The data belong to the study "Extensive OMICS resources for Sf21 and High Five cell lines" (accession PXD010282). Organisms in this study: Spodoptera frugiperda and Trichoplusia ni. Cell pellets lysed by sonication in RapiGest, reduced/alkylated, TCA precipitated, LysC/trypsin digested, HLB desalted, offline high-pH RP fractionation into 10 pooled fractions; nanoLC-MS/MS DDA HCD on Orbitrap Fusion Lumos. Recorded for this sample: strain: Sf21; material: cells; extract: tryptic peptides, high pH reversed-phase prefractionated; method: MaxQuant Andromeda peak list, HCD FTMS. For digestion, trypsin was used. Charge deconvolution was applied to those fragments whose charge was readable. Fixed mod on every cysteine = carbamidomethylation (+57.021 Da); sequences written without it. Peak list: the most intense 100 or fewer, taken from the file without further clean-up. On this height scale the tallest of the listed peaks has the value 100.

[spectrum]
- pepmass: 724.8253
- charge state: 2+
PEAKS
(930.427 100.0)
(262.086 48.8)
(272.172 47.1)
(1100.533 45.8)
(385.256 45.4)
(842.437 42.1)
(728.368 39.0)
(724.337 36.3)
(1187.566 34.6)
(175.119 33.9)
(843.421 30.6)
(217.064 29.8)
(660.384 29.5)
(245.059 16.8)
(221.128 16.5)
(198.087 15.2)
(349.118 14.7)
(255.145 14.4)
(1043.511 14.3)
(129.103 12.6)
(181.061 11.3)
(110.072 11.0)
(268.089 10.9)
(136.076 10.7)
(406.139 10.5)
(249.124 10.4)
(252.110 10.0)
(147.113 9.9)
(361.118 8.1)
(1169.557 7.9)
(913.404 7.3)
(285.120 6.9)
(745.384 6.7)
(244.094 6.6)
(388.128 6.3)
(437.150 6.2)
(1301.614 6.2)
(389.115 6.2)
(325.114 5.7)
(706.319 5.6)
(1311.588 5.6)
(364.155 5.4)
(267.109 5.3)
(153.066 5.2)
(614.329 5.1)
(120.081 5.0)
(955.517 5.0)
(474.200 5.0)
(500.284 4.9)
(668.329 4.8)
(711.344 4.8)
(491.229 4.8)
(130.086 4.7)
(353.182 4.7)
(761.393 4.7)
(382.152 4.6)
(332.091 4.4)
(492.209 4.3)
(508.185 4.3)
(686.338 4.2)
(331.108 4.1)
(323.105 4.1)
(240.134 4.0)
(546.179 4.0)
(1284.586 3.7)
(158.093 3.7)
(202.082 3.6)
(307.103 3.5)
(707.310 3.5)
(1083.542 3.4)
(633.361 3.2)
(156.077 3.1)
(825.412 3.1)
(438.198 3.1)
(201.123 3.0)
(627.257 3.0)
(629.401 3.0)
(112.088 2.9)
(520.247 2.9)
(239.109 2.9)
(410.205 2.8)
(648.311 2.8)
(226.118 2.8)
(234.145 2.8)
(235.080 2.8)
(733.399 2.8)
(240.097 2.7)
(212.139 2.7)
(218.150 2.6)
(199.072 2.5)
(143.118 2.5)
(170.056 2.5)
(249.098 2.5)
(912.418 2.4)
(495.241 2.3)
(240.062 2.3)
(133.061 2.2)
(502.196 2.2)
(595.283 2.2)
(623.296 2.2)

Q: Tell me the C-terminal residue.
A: Arginine, i.e. R.

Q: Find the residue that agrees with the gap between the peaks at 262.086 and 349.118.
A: For a gap of 87.032, the match is serine (S), with residue mass 87.032.

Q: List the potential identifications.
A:
  M[Oxidation]NSGISDNNDLPR | 99%

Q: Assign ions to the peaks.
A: 112.088 (imm(R-NH3)), 158.093 (y1-NH3), 175.119 (y1), 198.087 (b2-CH4SO), 201.123 (IS internal), 202.082 (NS internal), 245.059 (b2-NH3), 255.145 (y2-NH3), 262.086 (b2), 272.172 (y2), 285.120 (b3-CH4SO), 331.108 (b3-H2O), 332.091 (b3-NH3), 349.118 (b3), 385.256 (y3), 388.128 (b4-H2O), 389.115 (b4-NH3), 406.139 (b4), 500.284 (y4), 502.196 (b5-NH3), 614.329 (y5), 711.344 (y6-NH3), 728.368 (y6), 912.418 (y8-H2O), 913.404 (y8-NH3), 930.427 (y8), 1043.511 (y9), 1100.533 (y10), 1169.557 (y11-H2O), 1187.566 (y11), 1284.586 (y12-NH3), 1301.614 (y12)

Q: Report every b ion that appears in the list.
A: b2, b3 and b4.